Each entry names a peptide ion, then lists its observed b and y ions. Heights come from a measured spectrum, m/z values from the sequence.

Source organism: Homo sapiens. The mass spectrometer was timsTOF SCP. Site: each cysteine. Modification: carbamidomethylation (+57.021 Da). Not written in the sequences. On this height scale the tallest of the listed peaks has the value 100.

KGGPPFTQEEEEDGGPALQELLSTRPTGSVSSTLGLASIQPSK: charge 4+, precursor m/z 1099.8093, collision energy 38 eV
331.198 100 y3
450.761 78 y9++
459.256 68 y4
572.340 65 y5
659.372 19 y6
730.409 54 y7
863.881 74 b17++
865.470 88 y18++
900.515 47 y9
1013.599 8 y10
1105.516 82 b21++
1200.553 27 b11

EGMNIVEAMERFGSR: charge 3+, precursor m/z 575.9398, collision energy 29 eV
432.155 4 b4
441.716 57 y7++
477.235 44 y8++
541.756 64 y9++
545.239 11 b5
591.290 100 y10++
622.342 43 y5
647.832 40 y11++
704.854 33 y12++
770.374 59 y13++
798.885 56 y14++
953.462 31 y8

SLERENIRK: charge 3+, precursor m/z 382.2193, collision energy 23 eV
303.214 8 y2
408.246 15 y6++
416.298 8 y3
472.767 100 y7++
499.773 9 b8++
529.309 45 y8++
530.341 2 y4
615.310 6 b5
659.383 4 y5
729.353 6 b6
842.437 5 b7

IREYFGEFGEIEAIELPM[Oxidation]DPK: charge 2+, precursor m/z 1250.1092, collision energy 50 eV
244.166 51 y2
399.235 100 b3
603.281 84 y5
709.367 84 b5
716.365 51 y6
845.407 50 y7

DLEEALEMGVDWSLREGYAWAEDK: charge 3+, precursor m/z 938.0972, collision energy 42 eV
358.161 35 b3
487.203 65 b4
558.241 54 b5
648.299 37 y5
800.367 43 b7
931.408 100 b8
937.435 74 b16++
941.442 5 y16++
1006.962 37 y17++
1128.026 47 y19++

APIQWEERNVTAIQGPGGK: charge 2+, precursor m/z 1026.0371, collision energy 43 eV
358.208 85 y4
543.289 77 y6
656.373 88 y7
828.457 100 y9
927.526 43 y10
1223.617 33 b10